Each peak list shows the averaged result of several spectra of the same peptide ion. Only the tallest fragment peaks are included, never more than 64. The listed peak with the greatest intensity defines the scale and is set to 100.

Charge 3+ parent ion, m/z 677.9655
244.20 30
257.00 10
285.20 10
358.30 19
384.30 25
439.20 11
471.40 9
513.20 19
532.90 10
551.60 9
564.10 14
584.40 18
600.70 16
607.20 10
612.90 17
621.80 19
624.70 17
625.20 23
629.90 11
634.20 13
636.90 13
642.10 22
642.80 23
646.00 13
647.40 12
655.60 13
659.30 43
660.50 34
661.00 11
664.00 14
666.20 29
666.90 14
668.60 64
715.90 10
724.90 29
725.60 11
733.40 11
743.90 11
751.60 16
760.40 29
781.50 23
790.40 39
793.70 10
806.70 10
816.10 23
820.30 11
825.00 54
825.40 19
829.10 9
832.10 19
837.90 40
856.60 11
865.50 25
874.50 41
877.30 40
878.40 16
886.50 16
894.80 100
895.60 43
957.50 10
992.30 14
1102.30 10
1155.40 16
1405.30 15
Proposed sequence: AGGVVEATM[Oxidation]C[Carbamidomethyl]YSGDM[Oxidation]LNPK
Est. probability: 99%
Formula: C83H134N22O31S3; Calculated monoisotopic mass: 2030.8747 Da; Bond coverage: 12 of 18; Protein match: Pyruvate carboxylase (pyr1, Q9UUE1); Protein positions: 703-721; Protein's organism: Schizosaccharomyces pombe
Peak assignments: [(244.20, "y2"), (285.20, "b4"), (358.30, "y3"), (384.30, "b5"), (439.20, "y8^2+"), (471.40, "y4"), (513.20, "b6"), (584.40, "b7"), (600.70, "y10^2+"), (612.90, "b12-18^2+"), (621.80, "b12^2+"), (724.90, "y12^2+"), (733.40, "y6"), (760.40, "y13^2+"), (781.50, "b15^2+"), (790.40, "y7"), (825.00, "y14^2+"), (837.90, "b16^2+"), (865.50, "y15-18^2+"), (874.50, "y15^2+"), (877.30, "y8"), (878.40, "y8 isotope"), (894.80, "b17^2+"), (992.30, "b10"), (1155.40, "b11")]

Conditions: Sample organism: Schizosaccharomyces pombe. Fragment ions were generated by CID. Fragment masses are of low resolution, good to about 0.5 m/z.